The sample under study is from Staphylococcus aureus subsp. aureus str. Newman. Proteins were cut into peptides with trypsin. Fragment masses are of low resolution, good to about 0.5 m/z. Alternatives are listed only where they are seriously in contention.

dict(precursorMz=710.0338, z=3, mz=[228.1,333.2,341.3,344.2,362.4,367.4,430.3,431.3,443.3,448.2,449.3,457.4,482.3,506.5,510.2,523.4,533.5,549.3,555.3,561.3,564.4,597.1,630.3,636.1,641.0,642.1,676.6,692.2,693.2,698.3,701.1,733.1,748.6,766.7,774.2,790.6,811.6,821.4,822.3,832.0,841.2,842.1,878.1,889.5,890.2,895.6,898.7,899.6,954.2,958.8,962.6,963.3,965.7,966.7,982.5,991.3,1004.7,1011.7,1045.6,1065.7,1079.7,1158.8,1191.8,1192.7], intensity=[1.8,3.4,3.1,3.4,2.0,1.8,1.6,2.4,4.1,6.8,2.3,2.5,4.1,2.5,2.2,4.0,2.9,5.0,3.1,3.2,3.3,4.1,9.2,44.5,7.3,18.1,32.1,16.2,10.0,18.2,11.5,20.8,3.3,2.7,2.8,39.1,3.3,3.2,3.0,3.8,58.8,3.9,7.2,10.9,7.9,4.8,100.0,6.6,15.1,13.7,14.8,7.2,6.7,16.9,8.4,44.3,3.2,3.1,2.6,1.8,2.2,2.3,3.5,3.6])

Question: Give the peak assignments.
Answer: {"362.4": "y3 +K(+8)AK(+8)", "564.4": "y5 +SD", "748.6": "y7 +LA", "895.6": "y8 +F", "966.7": "y9 +A", "1065.7": "y10 +V", "533.5": "y10++", "641.0": "y12++ +NT", "676.6": "y13++ +A", "733.1": "y14++ +I", "790.6": "y15++ +D", "841.2": "y16++ +T", "898.7": "y17++ +D", "642.1": "y18+++ +Q", "991.3": "y19++ +G", "333.2": "b3 +FGQ", "448.2": "b4 +D", "549.3": "b5 +T", "889.5": "y17-H2O++", "431.3": "b4-NH3", "1045.6": "b10-H2O", "962.6": "b9 or y18++", "982.5": "y19-H2O++ or y19-NH3++", "449.3": "b4 M+1"}

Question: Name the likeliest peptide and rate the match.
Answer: FGQDTDIANTVAFLASDK(+8)AK(+8)
Reliability: 0.99

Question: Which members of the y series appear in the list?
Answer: y3, y5, y7, y8, y9, y10, y12, y13, y14, y15, y16, y17, y18 and y19.

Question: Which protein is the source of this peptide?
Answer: 3-oxoacyl-[acyl-carrier-protein] reductase FabG (fabG, P0A0H9), residues 212 to 231.

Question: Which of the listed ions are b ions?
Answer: b3, b4 and b5.

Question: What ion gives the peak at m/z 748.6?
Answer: Peak m/z 748.6 -> y7: the last 7 residues (LASDKAK), charge 1+.